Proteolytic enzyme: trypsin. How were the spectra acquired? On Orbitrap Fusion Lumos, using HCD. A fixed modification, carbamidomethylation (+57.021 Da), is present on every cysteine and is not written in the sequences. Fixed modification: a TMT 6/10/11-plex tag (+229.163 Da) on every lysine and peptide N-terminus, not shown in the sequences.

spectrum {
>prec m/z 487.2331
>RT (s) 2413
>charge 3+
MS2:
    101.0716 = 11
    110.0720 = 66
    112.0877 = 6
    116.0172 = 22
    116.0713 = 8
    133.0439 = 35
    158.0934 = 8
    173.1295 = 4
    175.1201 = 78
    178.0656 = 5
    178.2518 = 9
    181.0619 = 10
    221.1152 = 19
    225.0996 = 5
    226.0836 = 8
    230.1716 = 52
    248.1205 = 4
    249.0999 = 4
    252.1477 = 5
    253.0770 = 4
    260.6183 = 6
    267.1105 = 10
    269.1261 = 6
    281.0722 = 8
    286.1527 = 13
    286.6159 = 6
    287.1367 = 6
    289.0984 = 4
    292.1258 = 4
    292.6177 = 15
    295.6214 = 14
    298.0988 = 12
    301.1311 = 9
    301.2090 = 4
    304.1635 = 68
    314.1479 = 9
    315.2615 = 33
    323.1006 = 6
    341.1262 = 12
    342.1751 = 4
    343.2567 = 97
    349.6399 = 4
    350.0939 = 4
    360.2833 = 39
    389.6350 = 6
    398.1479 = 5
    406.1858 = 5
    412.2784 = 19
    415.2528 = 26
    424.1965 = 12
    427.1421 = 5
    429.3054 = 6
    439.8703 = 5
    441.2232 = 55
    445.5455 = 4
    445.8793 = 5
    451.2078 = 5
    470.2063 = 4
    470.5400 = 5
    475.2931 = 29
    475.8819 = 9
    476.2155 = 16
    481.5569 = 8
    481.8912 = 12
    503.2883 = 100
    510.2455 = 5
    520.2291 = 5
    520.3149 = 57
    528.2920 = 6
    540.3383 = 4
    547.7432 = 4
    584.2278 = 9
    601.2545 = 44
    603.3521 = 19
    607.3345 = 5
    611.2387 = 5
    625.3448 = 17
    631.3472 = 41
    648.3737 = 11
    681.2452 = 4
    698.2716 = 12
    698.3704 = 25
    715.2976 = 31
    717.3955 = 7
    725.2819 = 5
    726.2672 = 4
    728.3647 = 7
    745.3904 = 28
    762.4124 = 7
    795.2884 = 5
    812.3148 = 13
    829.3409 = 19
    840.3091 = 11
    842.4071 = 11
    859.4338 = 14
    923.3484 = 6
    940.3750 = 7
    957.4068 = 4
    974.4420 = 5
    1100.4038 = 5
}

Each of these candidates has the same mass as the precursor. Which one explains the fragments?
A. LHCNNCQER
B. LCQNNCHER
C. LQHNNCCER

LCQNNCHER, candidate B.

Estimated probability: 0.99
Peak identities: 175.1201 [y1], 304.1635 [y2], 441.2232 [y3], 221.1152 [y3++], 601.2545 [y4], 301.1311 [y4++], 715.2976 [y5], 829.3409 [y6], 957.4068 [y7], 343.2567 [b1], 503.2883 [b2], 631.3472 [b3], 745.3904 [b4], 859.4338 [b5], 158.0934 [y1-NH3], 286.1527 [y2-H2O], 287.1367 [y2-NH3], 424.1965 [y3-NH3], 584.2278 [y4-NH3], 292.1258 [y4-H2O++], 292.6177 [y4-NH3++], 698.2716 [y5-NH3], 349.6399 [y5-NH3++], 812.3148 [y6-NH3], 940.3750 [y7-NH3], 1100.4038 [y8-NH3], 728.3647 [b4-NH3], 842.4071 [b5-NH3], 315.2615 [a1], 475.2931 [a2], 603.3521 [a3], 717.3955 [a4], 481.5569 [precursor-NH3+++], 249.0999 [HE-H2O internal], 267.1105 [HE internal], 289.0984 [CQ internal], 298.0988 [CH internal], 427.1421 [CHE internal], 101.0716 [Q immonium], 110.0720 [H immonium], 112.0877 [R-NH3 immonium], 133.0439 [C(cam) immonium], 230.1716 [cleaved tag], 481.8912 [precursor-NH3+++ isotope]